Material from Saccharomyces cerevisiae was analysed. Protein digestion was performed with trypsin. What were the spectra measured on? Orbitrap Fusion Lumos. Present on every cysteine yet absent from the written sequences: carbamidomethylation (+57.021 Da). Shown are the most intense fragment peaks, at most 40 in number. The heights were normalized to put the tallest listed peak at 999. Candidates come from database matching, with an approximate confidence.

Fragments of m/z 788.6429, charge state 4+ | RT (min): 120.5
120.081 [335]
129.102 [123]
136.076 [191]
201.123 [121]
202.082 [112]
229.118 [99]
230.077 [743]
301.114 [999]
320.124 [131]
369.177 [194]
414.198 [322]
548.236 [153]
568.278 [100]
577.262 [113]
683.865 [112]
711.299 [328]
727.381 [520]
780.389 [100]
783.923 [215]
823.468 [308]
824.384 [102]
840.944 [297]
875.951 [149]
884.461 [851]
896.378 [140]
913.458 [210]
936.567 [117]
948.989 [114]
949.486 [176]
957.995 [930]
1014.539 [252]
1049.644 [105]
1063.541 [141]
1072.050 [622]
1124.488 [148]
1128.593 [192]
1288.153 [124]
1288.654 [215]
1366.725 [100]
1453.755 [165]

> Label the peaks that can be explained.
823.468 [y7], 1049.644 [y9 +LL], 1366.725 [y12 +SDD], 683.865 [y12^2+], 1453.755 [y13 +S], 727.381 [y13^2+], 783.923 [y14^2+ +L], 840.944 [y15^2+ +N], 884.461 [y16^2+ +S], 957.995 [y17^2+ +F], 1014.539 [y18^2+ +I], 1072.050 [y19^2+ +D], 1128.593 [y20^2+ +I], 1288.153 [y23^2+ +N[+0.9840]GF], 913.458 [y24^3+ +Y], 230.077 [b2 +DN], 301.114 [b3 +A], 414.198 [b4 +I], 577.262 [b5 +Y], 896.378 [b8 +N[+0.9840]GF], 1124.488 [b10 +ID], 129.102 [y1-H2O], 875.951 [y16-NH3^2+], 948.989 [y17-H2O^2+], 949.486 [y17-NH3^2+], 1063.541 [y19-NH3^2+], 202.082 [a2], 201.123 [internal-LS], 229.118 [internal-ID], 320.124 [internal-N[+0.9840]GF], 120.081 [F immonium], 136.076 [Y immonium], 1288.654 [y23^2+ isotope]

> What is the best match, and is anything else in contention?
1. DNAIYN[+0.9840]GFIDIFSNLSSDDLLGKESFKK (highly likely)